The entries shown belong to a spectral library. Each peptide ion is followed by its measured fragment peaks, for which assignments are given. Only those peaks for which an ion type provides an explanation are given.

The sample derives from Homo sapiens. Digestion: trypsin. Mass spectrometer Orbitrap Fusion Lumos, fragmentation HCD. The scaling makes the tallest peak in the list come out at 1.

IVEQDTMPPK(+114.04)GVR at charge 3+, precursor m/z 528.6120
175.119 / 0.15 <y1>
185.164 / 0.32 <a2>
213.160 / 0.09 <b2>
331.205 / 0.06 <y3>
335.704 / 0.09 <y5++>
384.230 / 0.62 <y6++>
585.284 / 0.06 <b5>
670.398 / 0.21 <y5>
677.336 / 0.08 <y11-H2O++>
686.340 / 0.06 <b6>
767.453 / 1.00 <y6>
898.499 / 0.08 <y7>
1114.563 / 0.11 <y9>
Confidence in the match: very high, 99%

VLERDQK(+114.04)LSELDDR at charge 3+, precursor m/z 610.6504
175.119 / 0.09 <y1>
185.166 / 0.18 <a2>
213.160 / 0.13 <b2>
290.147 / 0.43 <y2>
405.172 / 0.09 <y3>
518.256 / 0.17 <y4>
592.330 / 0.11 <b9++>
647.303 / 0.18 <y5>
734.336 / 1.00 <y6>
741.394 / 0.19 <b6>
809.401 / 0.59 <y12++>
847.419 / 0.33 <y7>
865.941 / 0.39 <y13++>
Confidence in the match: very high, 99%